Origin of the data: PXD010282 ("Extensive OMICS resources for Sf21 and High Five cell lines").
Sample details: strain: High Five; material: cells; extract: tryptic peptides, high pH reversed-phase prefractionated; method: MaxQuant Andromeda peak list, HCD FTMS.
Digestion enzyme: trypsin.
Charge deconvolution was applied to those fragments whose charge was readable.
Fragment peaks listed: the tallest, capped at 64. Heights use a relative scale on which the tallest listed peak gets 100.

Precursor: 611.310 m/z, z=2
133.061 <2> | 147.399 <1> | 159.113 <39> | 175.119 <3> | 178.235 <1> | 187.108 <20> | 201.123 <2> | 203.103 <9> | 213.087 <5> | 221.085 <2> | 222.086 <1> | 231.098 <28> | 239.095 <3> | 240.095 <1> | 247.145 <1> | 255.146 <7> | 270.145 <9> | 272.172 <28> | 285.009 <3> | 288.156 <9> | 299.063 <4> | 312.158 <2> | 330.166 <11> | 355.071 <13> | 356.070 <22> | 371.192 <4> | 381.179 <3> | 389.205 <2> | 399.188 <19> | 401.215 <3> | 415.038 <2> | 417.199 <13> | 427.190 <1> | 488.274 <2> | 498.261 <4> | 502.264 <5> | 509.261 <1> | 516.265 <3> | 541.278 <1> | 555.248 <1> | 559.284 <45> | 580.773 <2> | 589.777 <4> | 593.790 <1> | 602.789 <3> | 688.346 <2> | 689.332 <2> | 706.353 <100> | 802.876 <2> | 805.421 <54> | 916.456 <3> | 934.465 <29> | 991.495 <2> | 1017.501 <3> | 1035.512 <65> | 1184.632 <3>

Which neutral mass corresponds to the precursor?
Multiplying (m/z − 1.00728) by 2 gives a neutral mass of 1220.605 Da.

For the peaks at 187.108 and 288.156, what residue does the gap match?
Observed difference: 101.048. Matching residue: threonine (T). Residue mass: 101.048.

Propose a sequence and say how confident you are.
SVTEVFGTEPR - 99%

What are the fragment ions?
159.113 = a2 | 175.119 = y1 | 187.108 = b2 | 201.123 = internal VT | 203.103 = internal TE-CO | 213.087 = internal TE-H2O | 231.098 = internal TE | 247.145 = internal VF | 255.146 = y2-NH3 | 270.145 = b3-H2O | 272.172 = y2 | 288.156 = b3 | 312.158 = internal VTE-H2O | 330.166 = internal VTE | 389.205 = a4 | 399.188 = b4-H2O | 401.215 = y3 | 417.199 = b4 | 488.274 = a5 | 498.261 = b5-H2O | 502.264 = y4 | 516.265 = b5 | 541.278 = y5-H2O | 559.284 = y5 | 688.346 = y6-H2O | 689.332 = y6-NH3 | 706.353 = y6 | 805.421 = y7 | 916.456 = y8-H2O | 934.465 = y8 | 1017.501 = y9-H2O | 1035.512 = y9

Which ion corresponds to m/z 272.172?
The ion at m/z 272.172 is y2, corresponding to the last 2 residues (PR), charge 1+.